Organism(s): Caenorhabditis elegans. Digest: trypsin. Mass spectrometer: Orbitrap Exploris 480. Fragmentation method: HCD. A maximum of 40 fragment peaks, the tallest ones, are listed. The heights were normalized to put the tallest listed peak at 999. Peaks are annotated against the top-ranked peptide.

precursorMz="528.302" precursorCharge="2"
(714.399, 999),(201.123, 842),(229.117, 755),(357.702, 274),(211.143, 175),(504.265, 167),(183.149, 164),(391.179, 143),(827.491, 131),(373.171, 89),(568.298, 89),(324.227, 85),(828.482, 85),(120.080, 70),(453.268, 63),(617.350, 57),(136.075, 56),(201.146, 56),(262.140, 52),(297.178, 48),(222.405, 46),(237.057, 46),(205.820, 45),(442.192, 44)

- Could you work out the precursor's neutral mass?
  1054.589 Da, which is the difference m/z − 1.00728 multiplied by 2.

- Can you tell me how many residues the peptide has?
  It contains 9 residues.

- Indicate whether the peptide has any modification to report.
  None to report.

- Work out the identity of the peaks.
  y2 = 262.14; y3 = 391.18; y4 = 504.27; y5 = 617.35; y6 = 714.40; y6(2+) = 357.70; y7 = 827.49; b2 = 229.12; y3-H2O = 373.17; a2 = 201.12; int(LP-CO) = 183.15; int(LP) = 211.14; int(LLP) = 324.23; int(PLIE) = 453.27; int(PLIED) = 568.30

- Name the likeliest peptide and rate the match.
  DLLPLIEDK (secure, 99%)